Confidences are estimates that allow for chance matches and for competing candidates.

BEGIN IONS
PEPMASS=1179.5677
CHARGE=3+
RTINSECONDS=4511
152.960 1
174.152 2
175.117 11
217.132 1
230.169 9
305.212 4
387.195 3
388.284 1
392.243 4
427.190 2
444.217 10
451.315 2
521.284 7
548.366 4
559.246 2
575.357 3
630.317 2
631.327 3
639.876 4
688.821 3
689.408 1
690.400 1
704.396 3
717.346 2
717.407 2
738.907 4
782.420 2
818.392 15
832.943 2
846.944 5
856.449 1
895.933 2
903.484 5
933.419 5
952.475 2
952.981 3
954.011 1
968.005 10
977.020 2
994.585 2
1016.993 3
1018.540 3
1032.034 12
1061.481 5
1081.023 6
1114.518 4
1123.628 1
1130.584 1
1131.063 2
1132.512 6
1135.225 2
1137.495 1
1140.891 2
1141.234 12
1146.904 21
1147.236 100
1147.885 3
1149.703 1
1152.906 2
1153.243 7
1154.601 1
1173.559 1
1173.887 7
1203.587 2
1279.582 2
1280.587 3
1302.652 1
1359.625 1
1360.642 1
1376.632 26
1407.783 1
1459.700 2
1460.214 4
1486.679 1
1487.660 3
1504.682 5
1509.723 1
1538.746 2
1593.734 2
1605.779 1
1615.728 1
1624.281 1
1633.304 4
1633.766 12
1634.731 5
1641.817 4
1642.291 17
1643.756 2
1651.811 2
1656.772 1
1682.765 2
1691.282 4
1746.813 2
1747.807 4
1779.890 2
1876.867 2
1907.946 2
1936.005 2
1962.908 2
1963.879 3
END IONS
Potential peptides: {"(tmtpro)-SEPVK(tmtpro)EES(ph)SELEQPFAQDTSSVGPDR": 0.95, "(tmtpro)-SEPVK(tmtpro)EESS(ph)ELEQPFAQDTSSVGPDR": 0.05}
Modifications: a TMTpro tag on the N-terminus, a TMTpro tag on K5 and phosphorylation on S8
Precursor error: -1.1 ppm
Bonds covered: 21 of 25
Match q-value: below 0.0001
Observed mass: 3535.681 Da
Order not shown by the fragments: P3-V4, S8-E10, S21-V22
Assignments, assuming the first: {"175.117": "y1", "305.212": "tag ion", "387.195": "y3", "392.243": "b1", "427.190": "y4-NH3", "444.217": "y4", "521.284": "b2", "559.246": "PFAQD internal", "575.357": "b5(2+)", "630.317": "y6", "639.876": "b6(2+)", "688.821": "y13(2+)", "689.408": "a4", "704.396": "b7(2+)", "717.346": "y7", "717.407": "b4", "738.907": "b8-H3PO4(2+)", "782.420": "b9-H3PO4(2+)", "818.392": "y8", "846.944": "b10-H3PO4(2+)", "895.933": "b10(2+)", "903.484": "b11-H3PO4(2+)", "933.419": "y9", "952.475": "b11(2+)", "952.981": "b11(2+)+i", "968.005": "b12-H3PO4(2+)", "1016.993": "b12(2+)", "1032.034": "b13-H3PO4(2+)", "1061.481": "y10", "1081.023": "b13(2+)", "1132.512": "y11", "1146.904": "prec-H3PO4(3+)", "1149.703": "b5", "1173.559": "prec-H2O(3+)", "1173.887": "prec-NH3(3+)", "1279.582": "y12", "1280.587": "y12+i", "1376.632": "y13", "1407.783": "b7", "1459.700": "y24-H3PO4(2+)", "1460.214": "y24-H3PO4(2+)+i", "1486.679": "y14-H2O", "1487.660": "y14-NH3", "1504.682": "y14", "1615.728": "y15-H2O", "1624.281": "b24(2+)", "1746.813": "y16", "1747.807": "y16+i"}

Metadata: Species listed for the study: Homo sapiens and Bos taurus. Experimental condition: strain: Expi293; material: cell line tryptic peptides; treatment: pooled quench conditions; extract: phosphopeptide enriched (Zr IMAC); pooled channels: Tris, hydroxylamine, methylamine quench. Proteins were cut into peptides with trypsin. Precursors were fragmented using HCD; instrument: Orbitrap Ascend.